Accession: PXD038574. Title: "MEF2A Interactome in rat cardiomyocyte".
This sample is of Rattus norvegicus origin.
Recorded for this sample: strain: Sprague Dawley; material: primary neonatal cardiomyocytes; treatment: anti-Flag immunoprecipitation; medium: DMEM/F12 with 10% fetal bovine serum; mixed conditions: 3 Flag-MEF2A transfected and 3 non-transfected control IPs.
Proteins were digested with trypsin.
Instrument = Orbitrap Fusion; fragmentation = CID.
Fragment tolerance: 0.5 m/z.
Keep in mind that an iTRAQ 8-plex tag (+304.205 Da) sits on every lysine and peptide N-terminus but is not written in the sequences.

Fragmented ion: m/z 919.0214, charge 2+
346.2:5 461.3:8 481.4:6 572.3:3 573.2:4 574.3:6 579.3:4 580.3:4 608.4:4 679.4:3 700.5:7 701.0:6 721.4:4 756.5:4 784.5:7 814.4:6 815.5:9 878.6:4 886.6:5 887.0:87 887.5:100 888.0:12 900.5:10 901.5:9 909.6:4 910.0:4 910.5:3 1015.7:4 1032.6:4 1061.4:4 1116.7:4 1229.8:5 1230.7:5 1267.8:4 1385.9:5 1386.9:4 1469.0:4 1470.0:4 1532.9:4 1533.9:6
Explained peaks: 1015.7: y11, 1116.7: y12 +T, 1229.8: y13 +I, 1385.9: y15 +GV, 608.4: b3 +M[Oxidation]GV, 721.4: b4 +I, 481.4: a2, 910.0: precursor-18^2, 1386.9: y15 M+1
Peptide call: M[Oxidation]GVITASGLAGLLSAR
ID confidence: probable, 90%
Other candidates: none in contention
Molecular formula: C72[13C]7H141N22[15N]O24S | Mass error: -8.9 ppm | Bonds covered: 4 of 15 | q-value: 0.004 | Residues the ladder does not order: G2-V3, A6-R16